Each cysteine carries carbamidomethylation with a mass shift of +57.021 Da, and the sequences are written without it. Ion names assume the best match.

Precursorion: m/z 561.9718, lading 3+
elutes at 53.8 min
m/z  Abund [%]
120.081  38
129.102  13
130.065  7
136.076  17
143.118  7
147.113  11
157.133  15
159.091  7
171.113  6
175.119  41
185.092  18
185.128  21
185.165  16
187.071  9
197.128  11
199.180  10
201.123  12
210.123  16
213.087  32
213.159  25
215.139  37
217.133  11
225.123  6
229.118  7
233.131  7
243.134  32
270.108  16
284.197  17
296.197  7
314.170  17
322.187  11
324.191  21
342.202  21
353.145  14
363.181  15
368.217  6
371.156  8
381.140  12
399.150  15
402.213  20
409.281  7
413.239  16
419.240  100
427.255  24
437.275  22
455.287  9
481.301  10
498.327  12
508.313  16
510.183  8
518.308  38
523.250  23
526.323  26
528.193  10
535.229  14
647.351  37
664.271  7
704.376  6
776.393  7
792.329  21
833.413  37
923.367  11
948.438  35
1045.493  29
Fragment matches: y1 = 175.119, y2 = 322.187, y3 = 419.240, y3 2+ = 210.123, y4 = 518.308, y5 = 647.351, y6 = 776.393, y7 = 833.413, y8 = 948.438, y9 = 1045.493, y9 2+ = 523.250, b2 = 243.134, b3 = 342.202, b4 = 455.287, b5 = 526.323, y3-NH3 = 402.213, b2-H2O = 225.123, b3-H2O = 324.191, b4-H2O = 437.275, b5-H2O = 508.313, a2 = 215.139, a5 = 498.327, internal LA-CO = 157.133, internal PD-CO = 185.092, internal LA = 185.128, internal LV-CO = 185.165, internal GE = 187.071, internal VP = 197.128, internal EV-CO = 201.123, internal PD = 213.087, internal LV = 213.159, internal EV = 229.118, internal PDG = 270.108, internal VLA = 284.197, internal PDGE = 399.150, internal PDGEE = 528.193, immonium F = 120.081
Putative peptide: ELVLAIPDGEEVPFR [confident, 99%]
PTMs: none; Molecular formula: C77H122N18O24; Calculated mass: 1682.8879 Da; Cleavages seen: 13 of 14; Protein: Na(+)-translocating NADH-quinone reductase subunit F (nqrF, B6EIC8); Residues: 149-163; Taxon: Aliivibrio salmonicida; Stretches of unproven order: E1-L2

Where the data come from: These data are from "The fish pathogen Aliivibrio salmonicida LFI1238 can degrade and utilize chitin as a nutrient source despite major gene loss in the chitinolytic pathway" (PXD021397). Species sampled: Aliivibrio salmonicida LFI1238. Experimental condition: strain: LFI1238; medium: minimal medium with 1% beta-chitin as sole carbon source; time: mid-exponential phase. The peptides result from digestion with trypsin. The measurements used Q Exactive as the mass spectrometer and HCD for fragmentation.